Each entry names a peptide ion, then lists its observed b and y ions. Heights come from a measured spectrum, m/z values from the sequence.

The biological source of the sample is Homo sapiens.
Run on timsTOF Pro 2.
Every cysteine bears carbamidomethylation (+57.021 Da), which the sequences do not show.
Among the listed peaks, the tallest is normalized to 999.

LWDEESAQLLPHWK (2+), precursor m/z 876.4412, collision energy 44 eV
300.1707 889 <b(2)>; 415.1976 710 <b(3)>; 544.2402 613 <b(4)>; 567.3038 999 <y(4)>; 673.2828 599 <b(5)>;
680.3879 613 <y(5)>; 793.4719 565 <y(6)>; 831.3519 744 <b(7)>; 921.5305 806 <y(7)>; 959.4105 269 <b(8)>;
992.5676 820 <y(8)>; 1072.4945 200 <b(9)>; 1079.5996 531 <y(9)>; 1185.5786 427 <b(10)>; 1208.6422 386 <y(10)>;
1337.6848 227 <y(11)>; 1452.7118 131 <y(12)>

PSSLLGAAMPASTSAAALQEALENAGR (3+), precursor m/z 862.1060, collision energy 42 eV
385.2082 620 <b(4)>; 417.2205 939 <y(4)>; 498.2922 64 <b(5)>; 546.2631 305 <y(5)>; 550.7884 839 <y(10) 2+>;
555.3137 248 <b(6)>; 586.3069 620 <y(11) 2+>; 626.3508 457 <b(7)>; 659.3471 475 <y(6)>; 697.3879 747 <b(8)>;
730.3842 418 <y(7)>; 828.4284 662 <b(9)>; 830.4185 184 <y(17) 2+>; 859.4268 460 <y(8)>; 878.9448 507 <y(18) 2+>;
925.4811 464 <b(10)>; 944.4651 432 <y(19) 2+>; 987.4854 858 <y(9)>; 996.5182 358 <b(11)>; 1083.5503 298 <b(12)>;
1100.5549 251 <y(23) 2+>; 1100.5695 999 <y(10)>; 1171.6066 287 <y(11)>; 1184.5980 354 <b(13)>; 1242.6437 496 <y(12)>;
1271.6300 283 <b(14)>; 1313.6808 227 <y(13)>; 1342.6671 372 <b(15)>; 1400.7129 319 <y(14)>; 1413.7042 397 <b(16)>;
1484.7413 244 <b(17)>; 1597.8254 460 <b(18)>

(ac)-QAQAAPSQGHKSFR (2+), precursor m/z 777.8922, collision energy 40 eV
242.1135 641 <b(2)>; 370.1721 351 <b(3)>; 441.2092 999 <b(4)>; 512.2463 672 <b(5)>; 1043.5381 839 <y(9)>;
1114.5752 407 <y(10)>; 1185.6123 555 <y(11)>; 1313.6709 308 <y(12)>

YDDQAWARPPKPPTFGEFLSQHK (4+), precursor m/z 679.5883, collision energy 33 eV
394.1245 421 <b(3)>; 522.1830 558 <b(4)>; 694.3539 852 <y(12) 2+>; 759.4148 999 <y(6)>; 945.4789 323 <y(8)>;
978.9656 441 <b(17) 2+>; 1290.6477 225 <y(11)>

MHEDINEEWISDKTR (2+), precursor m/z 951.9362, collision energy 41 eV
269.1067 984 <b(2)>; 513.1762 659 <b(4)>; 519.2885 925 <y(4)>; 606.3206 429 <y(5)>; 869.3458 355 <b(7)>;
905.4839 488 <y(7)>; 1034.5265 540 <y(8)>; 1297.5518 999 <b(10)>; 1505.7230 644 <y(12)>; 1634.7656 355 <y(13)>

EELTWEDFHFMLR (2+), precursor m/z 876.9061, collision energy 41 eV
259.0925 451 <b(2)>; 372.1765 619 <b(3)>; 419.2435 336 <y(3)>; 473.2242 866 <b(4)>; 566.3119 866 <y(4)>;
703.3708 610 <y(5)>; 850.4393 902 <y(6)>; 965.4662 822 <y(7)>; 1094.5088 628 <y(8)>; 1280.5881 548 <y(9)>;
1334.5688 433 <b(10)>; 1381.6357 469 <y(10)>; 1494.7198 999 <y(11)>

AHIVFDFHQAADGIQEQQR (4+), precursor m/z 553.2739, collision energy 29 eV
303.1775 534 <y(2)>; 322.1874 564 <b(3)>; 421.2558 559 <b(4)>; 431.2361 811 <y(3)>; 560.2787 514 <y(4)>;
583.7907 544 <b(10) 2+>; 619.3093 430 <b(11) 2+>; 676.8228 638 <b(12) 2+>; 683.3511 470 <b(6)>; 688.3373 999 <y(5)>;
705.3335 742 <b(13) 2+>; 830.4196 386 <b(7)>; 1409.6597 317 <b(13)>

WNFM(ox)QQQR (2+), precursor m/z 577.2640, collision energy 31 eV
301.1295 709 <b(2)>; 431.2361 770 <y(3)>; 559.2947 992 <y(4)>; 706.3301 533 <y(5)>; 853.3985 999 <y(6)>;
967.4414 520 <y(7)>; 979.4091 904 <b(7)>

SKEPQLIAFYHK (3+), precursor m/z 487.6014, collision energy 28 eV
284.1717 428 <y(2)>; 345.1768 572 <b(3)>; 447.2350 689 <y(3)>; 558.8137 401 <y(9) 2+>; 570.2882 515 <b(5)>;
594.3035 397 <y(4)>; 665.3406 999 <y(5)>; 683.3723 449 <b(6)>; 778.4246 777 <y(6)>; 796.4564 423 <b(7)>;
891.5087 297 <y(7)>

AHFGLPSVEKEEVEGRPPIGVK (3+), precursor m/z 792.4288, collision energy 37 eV
356.1717 511 <b(3)>; 412.2611 807 <y(8) 2+>; 413.1932 497 <b(4)>; 526.2772 999 <b(5)>; 526.3166 128 <y(10) 2+>;
655.3591 251 <y(12) 2+>; 809.4305 712 <b(8)>; 883.4470 561 <b(16) 2+>; 925.5045 342 <y(17) 2+>; 938.4730 251 <b(9)>;
1010.5573 547 <y(19) 2+>; 1037.0419 908 <b(19) 2+>; 1084.0916 474 <y(20) 2+>

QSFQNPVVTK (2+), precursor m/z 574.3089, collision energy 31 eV
248.1605 973 <y(2)>; 347.2289 999 <y(3)>; 363.1663 476 <b(3)>; 446.2973 466 <y(4)>; 491.2249 784 <b(4)>;
543.3501 622 <y(5)>; 657.3930 455 <y(6)>; 785.4516 774 <y(7)>; 801.3890 382 <b(7)>; 900.4574 559 <b(8)>;
932.5200 460 <y(8)>; 1001.5051 387 <b(9)>; 1019.5520 371 <y(9)>

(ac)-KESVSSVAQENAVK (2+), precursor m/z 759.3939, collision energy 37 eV
759.3883 999 <b(7)>; 759.3995 534 <y(7)>; 958.4840 114 <b(9)>; 1087.5266 62 <b(10)>; 1131.6005 191 <y(11)>

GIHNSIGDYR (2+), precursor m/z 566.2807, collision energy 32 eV
308.1717 523 <b(3)>; 338.1823 539 <y(2)>; 509.2467 999 <b(5)>; 510.2307 868 <y(4)>; 623.3148 513 <y(5)>;
710.3468 706 <y(6)>; 794.3792 256 <b(8)>; 824.3897 638 <y(7)>; 961.4486 931 <y(8)>

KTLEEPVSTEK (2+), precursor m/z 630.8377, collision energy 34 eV
464.2351 605 <y(4)>; 601.3192 559 <b(5)>; 660.3563 641 <y(6)>; 789.3989 999 <y(7)>; 884.4724 660 <b(8)>;
985.5201 760 <b(9)>; 1031.5255 477 <y(9)>; 1132.5732 706 <y(10)>